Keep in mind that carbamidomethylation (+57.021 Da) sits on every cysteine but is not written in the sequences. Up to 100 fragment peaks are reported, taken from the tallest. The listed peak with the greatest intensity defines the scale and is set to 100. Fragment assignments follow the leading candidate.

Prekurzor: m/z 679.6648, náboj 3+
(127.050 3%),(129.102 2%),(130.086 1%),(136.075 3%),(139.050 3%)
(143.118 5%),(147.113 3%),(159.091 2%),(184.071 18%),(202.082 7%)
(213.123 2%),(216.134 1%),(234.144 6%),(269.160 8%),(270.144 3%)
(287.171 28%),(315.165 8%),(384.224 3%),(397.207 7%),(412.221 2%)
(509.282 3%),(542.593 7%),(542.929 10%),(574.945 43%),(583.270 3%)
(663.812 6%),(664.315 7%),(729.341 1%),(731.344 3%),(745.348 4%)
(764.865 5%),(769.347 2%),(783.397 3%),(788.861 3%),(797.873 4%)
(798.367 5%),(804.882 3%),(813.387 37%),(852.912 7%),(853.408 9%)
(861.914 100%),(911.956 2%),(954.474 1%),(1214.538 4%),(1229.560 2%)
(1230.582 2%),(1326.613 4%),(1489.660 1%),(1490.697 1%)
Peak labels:
mz,ion
147.113,y1
234.144,y2
397.207,y3
583.270,y5
769.347,y6
1214.538,y11
729.341,y13^2
764.865,y14^2
813.387,y15^2
861.914,y16^2
202.082,b3
315.165,b4
412.221,b5
129.102,y1-18
130.086,y1-17
216.134,y2-18
852.912,y16-18^2
853.408,y16-17^2
127.050,b2-18
184.071,b3-18
287.171,a4
384.224,a5
509.282,int(PPASR)
136.075,immonium Y
159.091,immonium W
Candidate peptides:
* GSGLPPASRPGAGYWGEYSK 0.99
Calculated monoisotopic mass: 2035.9752 Da
Protein's organism: Homo sapiens
Observed mass: 2035.973 Da
Order taken from the database: G1-G3, S8-R9, P10-Y14, G16-E17

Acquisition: In terms of species, the sample is from Homo sapiens. Digestion enzyme: trypsin. Spectra were acquired by HCD fragmentation.